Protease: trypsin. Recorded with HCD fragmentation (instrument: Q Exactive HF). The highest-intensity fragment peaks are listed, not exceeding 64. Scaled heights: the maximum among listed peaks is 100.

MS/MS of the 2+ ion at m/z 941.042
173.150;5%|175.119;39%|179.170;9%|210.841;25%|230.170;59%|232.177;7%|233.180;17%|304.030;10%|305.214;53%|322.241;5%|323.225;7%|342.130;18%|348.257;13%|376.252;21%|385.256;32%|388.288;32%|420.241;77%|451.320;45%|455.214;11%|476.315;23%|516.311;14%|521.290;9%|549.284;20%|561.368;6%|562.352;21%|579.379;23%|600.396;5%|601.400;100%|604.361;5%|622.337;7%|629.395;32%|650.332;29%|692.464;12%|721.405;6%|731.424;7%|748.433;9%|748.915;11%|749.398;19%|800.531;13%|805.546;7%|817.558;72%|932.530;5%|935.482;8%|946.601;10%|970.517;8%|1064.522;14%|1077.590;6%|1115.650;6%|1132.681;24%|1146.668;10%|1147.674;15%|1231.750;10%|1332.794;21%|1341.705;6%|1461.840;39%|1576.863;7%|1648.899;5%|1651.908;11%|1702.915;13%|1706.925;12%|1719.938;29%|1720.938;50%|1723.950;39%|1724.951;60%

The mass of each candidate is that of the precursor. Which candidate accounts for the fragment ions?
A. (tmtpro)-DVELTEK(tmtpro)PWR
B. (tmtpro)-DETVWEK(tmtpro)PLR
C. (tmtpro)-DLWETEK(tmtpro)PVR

Choice B ((tmtpro)-DETVWEK(tmtpro)PLR).

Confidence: 99%
Explained peaks:
b1	420.241
y4	817.558
intact tag	305.214
y1	175.119
y9	1461.840
y3	385.256
b3	650.332
y6	1132.681
y8	1332.794
b2	549.284
b4	749.398
b6	1064.522
y4-NH3	800.531
b7++	748.915
y7	1231.750
y5	946.601
int. WEK(tmtpro)	748.433
a2	521.290
b5	935.482
b8-NH3	1576.863
y9++	731.424
a3	622.337
a4	721.405
y6-NH3	1115.650
parent-NH3++	932.530